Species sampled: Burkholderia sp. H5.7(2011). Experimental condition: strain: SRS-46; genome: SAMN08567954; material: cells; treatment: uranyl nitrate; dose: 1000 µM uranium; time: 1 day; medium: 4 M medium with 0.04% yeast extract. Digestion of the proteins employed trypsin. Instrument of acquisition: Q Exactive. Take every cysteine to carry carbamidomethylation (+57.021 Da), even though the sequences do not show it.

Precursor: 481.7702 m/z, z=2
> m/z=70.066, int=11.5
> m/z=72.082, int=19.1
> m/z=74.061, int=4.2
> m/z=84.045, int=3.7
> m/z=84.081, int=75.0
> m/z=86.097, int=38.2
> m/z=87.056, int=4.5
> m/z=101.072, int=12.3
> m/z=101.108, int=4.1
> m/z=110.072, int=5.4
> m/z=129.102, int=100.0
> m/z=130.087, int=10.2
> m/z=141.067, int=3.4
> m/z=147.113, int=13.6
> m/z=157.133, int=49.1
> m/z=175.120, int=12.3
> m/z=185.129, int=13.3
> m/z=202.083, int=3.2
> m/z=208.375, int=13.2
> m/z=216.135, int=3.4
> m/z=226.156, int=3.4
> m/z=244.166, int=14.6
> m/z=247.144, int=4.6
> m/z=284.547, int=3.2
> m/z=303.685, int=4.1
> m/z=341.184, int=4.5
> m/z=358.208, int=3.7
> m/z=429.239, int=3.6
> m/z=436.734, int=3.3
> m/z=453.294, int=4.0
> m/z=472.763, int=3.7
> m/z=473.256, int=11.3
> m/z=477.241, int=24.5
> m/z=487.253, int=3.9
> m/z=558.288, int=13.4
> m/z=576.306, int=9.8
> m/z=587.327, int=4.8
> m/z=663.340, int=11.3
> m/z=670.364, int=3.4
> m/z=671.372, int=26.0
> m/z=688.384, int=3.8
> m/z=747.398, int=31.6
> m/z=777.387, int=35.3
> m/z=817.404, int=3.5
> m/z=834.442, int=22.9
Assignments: y1+ at 147.113, y2+ at 244.166, y3+ at 358.208, y4+ at 487.253, y5+ at 558.288, y6+ at 671.372, y7+ at 834.442, y1-H2O+ at 129.102, y1-NH3+ at 130.087, y2-H2O+ at 226.156, y3-NH3+ at 341.184, y7-NH3+ at 817.404, a1+ at 101.108, precursor-H2O++ at 472.763, precursor-NH3++ at 473.256, imm. P at 70.066, imm. E-H2O at 84.045, imm. K-NH3 at 84.081, imm. L/I at 86.097, imm. N at 87.056
Possible sequences:
1. KYIAENPK: 99%
Matched intensity: 56%
Measured neutral mass: 961.526 Da